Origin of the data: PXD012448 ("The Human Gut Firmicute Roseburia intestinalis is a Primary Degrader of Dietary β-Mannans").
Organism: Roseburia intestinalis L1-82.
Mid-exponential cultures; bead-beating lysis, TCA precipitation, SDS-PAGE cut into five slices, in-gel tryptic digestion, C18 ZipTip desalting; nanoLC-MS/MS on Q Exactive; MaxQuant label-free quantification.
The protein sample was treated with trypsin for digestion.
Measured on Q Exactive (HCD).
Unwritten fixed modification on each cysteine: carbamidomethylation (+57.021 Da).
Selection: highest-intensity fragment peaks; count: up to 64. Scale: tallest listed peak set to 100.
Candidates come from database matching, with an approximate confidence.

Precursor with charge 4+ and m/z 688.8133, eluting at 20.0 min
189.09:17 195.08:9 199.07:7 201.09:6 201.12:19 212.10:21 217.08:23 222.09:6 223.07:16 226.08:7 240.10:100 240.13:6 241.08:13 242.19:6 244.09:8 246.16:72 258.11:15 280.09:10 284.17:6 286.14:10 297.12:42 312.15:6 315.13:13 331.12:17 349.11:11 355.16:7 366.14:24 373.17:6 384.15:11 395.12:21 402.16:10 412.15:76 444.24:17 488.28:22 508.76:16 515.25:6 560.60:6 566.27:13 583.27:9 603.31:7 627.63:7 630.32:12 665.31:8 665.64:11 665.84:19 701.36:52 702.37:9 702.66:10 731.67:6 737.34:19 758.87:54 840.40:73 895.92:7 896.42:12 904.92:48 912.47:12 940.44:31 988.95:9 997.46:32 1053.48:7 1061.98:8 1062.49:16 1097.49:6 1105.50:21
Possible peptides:
- EQGDLSENAEYDAAKDEQRDIEAR: very high
Formula: C111H174N34O48; Monoisotopic mass: 2751.2220 Da; Error: +0.8 ppm; Share of listed intensity explained: 82%; Cleavages seen: 18 of 23; Measured neutral mass: 2751.224 Da; Order not shown by the fragments: E1-Q2, D4-L5, Q18-R19, I21-E22, A23-R24
Ion assignments: 246.16 y2, 488.28 y4, 603.31 y5, 444.24 y7²⁺, 508.76 y8²⁺, 566.27 y9²⁺, 630.32 y10²⁺, 665.84 y11²⁺, 701.36 y12²⁺, 758.87 y13²⁺, 840.40 y14²⁺, 560.60 y14³⁺, 904.92 y15²⁺, 940.44 y16²⁺, 997.46 y17²⁺, 665.31 y17³⁺, 1061.98 y18²⁺, 1105.50 y19²⁺, 737.34 y19³⁺, 258.11 b2, 315.13 b3, 895.92 y15-H2O²⁺, 896.42 y15-NH3²⁺, 988.95 y17-NH3²⁺, 1053.48 y18-NH3²⁺, 240.10 b2-H2O, 241.08 b2-NH3, 297.12 b3-H2O, 412.15 b4-H2O, 189.09 int. SE-CO, 199.07 int. SE-H2O, 201.09 int. AE, 201.12 int. LS, 217.08 int. SE, 226.08 int. EN-H2O, 244.09 int. EN, 286.14 int. GDL, 331.12 int. SEN, 355.16 int. KDE-H2O, 373.17 int. KDE, 402.16 int. SENA, 665.64 y17³⁺ iso1, 1062.49 y18²⁺ iso1